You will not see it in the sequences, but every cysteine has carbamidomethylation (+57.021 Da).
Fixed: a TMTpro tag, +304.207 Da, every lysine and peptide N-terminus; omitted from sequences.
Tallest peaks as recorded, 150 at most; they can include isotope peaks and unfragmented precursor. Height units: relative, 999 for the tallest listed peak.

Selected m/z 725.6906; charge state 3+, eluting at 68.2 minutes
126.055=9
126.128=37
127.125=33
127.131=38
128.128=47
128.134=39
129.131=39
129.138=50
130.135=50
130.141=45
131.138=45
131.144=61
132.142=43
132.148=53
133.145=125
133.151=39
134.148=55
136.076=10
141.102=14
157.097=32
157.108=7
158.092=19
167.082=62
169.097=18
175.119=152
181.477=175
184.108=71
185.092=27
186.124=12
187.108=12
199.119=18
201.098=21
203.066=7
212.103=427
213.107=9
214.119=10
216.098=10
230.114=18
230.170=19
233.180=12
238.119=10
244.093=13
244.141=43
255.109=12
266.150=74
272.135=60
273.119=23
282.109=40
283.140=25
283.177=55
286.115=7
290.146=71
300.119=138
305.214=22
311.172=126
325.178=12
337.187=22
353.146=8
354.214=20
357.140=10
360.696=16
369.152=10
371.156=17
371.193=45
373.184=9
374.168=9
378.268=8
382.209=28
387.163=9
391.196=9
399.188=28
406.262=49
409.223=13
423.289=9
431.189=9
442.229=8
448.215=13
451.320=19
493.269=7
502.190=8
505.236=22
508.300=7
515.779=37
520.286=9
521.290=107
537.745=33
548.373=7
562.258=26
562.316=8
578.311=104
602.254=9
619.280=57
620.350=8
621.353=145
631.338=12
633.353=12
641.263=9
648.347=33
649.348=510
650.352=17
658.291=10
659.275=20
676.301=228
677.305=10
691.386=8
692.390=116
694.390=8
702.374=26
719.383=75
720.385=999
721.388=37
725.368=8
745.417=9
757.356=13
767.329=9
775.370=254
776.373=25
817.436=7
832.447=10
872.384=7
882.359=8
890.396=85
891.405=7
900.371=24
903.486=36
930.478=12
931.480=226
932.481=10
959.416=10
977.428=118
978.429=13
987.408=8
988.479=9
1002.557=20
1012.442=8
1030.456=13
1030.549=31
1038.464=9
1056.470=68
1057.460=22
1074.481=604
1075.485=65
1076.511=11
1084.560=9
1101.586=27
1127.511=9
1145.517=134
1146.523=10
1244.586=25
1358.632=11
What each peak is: 175.119 y1 +R, 290.146 y2 +N[+0.9840], 391.196 y3 +T, 448.215 y4 +G, 505.236 y5 +G, 562.258 y6 +G, 619.280 y7 +G, 676.301 y8 +G, 775.370 y9 +V, 890.396 y10 +D, 977.428 y11 +S, 1074.481 y12 +P, 537.745 y12++, 1145.517 y13 +A, 1244.586 y14 +V, 1358.632 y15 +N, 406.262 b1 +T, 521.290 b2 +D, 578.311 b3 +G, 649.348 b4 +A, 720.385 b5 +A, 817.436 b6 +P, 931.480 b7 +N, 1030.549 b8 +V, 1101.586 b9 +A, 157.108 y1-H2O, 158.092 y1-NH3, 272.135 y2-H2O, 273.119 y2-NH3, 373.184 y3-H2O, 374.168 y3-NH3, 431.189 y4-NH3, 216.098 y4-NH3++, 602.254 y7-NH3, 658.291 y8-H2O, 659.275 y8-NH3, 757.356 y9-H2O, 872.384 y10-H2O, 959.416 y11-H2O, 1056.470 y12-H2O, 1057.460 y12-NH3, 1127.511 y13-H2O, 631.338 b4-H2O, 702.374 b5-H2O, 1084.560 b9-NH3, 378.268 a1, 621.353 a4, 692.390 a5, 903.486 a7, 1002.557 a8, 141.102 internal AP-CO, 157.097 internal VG, 167.082 internal PS-H2O, 169.097 internal AP, 184.108 internal PN-CO, 185.092 internal PS, 186.124 internal NV-CO, 203.066 internal SD, 212.103 internal PN, 214.119 internal NV, 244.093 internal DGA, 282.109 internal PSD-H2O, 283.140 internal APN, 300.119 internal PSD, 311.172 internal PNV, 371.156 internal APSD, 382.209 internal APNV, 399.188 internal PSDV, 305.214 cleaved tag, 126.128 tag reporter, 127.125 tag reporter, 127.131 tag reporter, 128.128 tag reporter, 128.134 tag reporter, 129.131 tag reporter, 129.138 tag reporter, 130.135 tag reporter, 130.141 tag reporter, 131.138 tag reporter, 131.144 tag reporter, 132.142 tag reporter, 132.148 tag reporter, 133.145 tag reporter, 133.151 tag reporter, 134.148 tag reporter, 213.107 internal PN 13C, 650.352 b4 13C, 677.305 y8 13C, 721.388 b5 13C, 776.373 y9 13C, 891.405 y10 13C, 932.481 b7 13C, 978.429 y11 13C, 1075.485 y12 13C, 1146.523 y13 13C
Match: TDGAAPNVAPSDVGGGGGTN[+0.9840]R - 0.99
PTMs: deamidation on N20
Theoretical neutral mass: 2174.0524 Da
Intensity explained: 86%
Backbone bonds with an ion: 20 of 20
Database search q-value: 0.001
Protein: Contactin-1 (Cntn1, P12960)
Location: 703-723
Species: Mus musculus

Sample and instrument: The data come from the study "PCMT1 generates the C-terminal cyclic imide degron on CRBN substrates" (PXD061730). Species listed for the study: Homo sapiens and Mus musculus. Sample conditions: run type: fraction series; material: hippocampus; tmt channels: wild type and Crbn knockout mice (4 each); fraction: 7. Digestion: trypsin. Peptides were fragmented with HCD and the spectra were recorded on Orbitrap Eclipse.